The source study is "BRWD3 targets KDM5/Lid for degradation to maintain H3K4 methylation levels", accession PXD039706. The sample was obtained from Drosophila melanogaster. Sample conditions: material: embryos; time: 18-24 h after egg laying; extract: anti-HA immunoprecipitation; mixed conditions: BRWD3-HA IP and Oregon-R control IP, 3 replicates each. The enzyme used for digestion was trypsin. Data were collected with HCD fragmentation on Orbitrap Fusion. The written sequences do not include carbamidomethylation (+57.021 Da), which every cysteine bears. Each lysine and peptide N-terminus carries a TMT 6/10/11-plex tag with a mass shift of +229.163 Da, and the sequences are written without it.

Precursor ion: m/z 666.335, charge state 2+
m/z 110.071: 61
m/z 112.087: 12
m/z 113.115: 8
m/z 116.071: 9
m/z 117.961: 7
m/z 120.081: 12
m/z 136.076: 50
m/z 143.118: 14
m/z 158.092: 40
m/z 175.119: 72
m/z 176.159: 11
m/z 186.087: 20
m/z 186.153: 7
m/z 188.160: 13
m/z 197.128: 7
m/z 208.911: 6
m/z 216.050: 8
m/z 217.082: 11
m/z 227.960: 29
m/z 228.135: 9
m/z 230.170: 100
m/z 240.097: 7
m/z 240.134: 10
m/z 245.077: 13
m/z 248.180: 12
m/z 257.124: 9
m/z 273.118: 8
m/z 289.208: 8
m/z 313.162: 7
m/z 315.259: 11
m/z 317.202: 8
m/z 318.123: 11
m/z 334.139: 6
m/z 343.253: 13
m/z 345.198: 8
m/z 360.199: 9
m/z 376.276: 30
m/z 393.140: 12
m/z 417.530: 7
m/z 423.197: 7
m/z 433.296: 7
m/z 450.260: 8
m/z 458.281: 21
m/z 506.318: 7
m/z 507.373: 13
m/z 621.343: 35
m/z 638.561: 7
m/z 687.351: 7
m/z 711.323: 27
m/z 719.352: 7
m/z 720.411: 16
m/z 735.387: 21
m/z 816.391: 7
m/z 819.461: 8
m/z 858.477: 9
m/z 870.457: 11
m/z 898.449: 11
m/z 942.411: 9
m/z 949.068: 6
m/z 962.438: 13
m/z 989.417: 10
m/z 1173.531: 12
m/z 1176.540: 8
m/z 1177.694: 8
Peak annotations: y1+ (175.119), y5+ (711.323), y7+ (989.417), b1+ (343.253), b2+ (506.318), b3+ (621.343), b4+ (735.387), b5+ (898.449), y1-NH3+ (158.092), y2-NH3+ (318.123), a1+ (315.259), a5+ (870.457), internal-YDN (393.140), Imm-R-NH3 (112.087), Imm-Y (136.076), cleaved tag (230.170)
Proposed peptides:
1) IYDNYVCR [99%]
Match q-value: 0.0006
Neutral mass: 1330.655 Da